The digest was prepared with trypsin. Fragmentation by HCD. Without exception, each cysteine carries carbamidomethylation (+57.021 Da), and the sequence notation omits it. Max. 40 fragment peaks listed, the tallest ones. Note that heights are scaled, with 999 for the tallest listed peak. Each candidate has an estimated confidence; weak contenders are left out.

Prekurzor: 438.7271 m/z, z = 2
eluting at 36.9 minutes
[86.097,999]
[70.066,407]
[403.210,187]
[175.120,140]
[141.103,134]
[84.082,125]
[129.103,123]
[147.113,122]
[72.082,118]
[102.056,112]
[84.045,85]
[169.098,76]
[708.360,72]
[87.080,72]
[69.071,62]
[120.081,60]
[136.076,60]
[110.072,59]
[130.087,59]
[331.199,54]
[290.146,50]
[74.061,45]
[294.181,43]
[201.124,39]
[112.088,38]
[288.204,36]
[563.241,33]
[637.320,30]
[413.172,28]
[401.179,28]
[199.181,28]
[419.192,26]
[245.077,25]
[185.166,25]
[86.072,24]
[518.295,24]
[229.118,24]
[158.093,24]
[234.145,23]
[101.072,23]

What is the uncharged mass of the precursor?
In daltons, 875.440, from (m/z − 1.00728) × 2.

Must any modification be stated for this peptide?
No, none.

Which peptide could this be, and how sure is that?
APAEDVFK
How sure: 99%
Alternatives: none in contention

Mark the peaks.
- immonium P, 70.066
- immonium V, 72.082
- immonium E-H2O, 84.045
- immonium K-NH3, 84.082
- immonium E, 102.056
- immonium F, 120.081
- y1-H2O, 129.103
- y1-NH3, 130.087
- a2, 141.103
- y1, 147.113
- b2, 169.098
- y2, 294.181
- y7 2+, 403.210
- y5, 637.320
- y6, 708.360

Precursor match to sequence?
Calculated m/z: 438.7267; error: +0.9 ppm.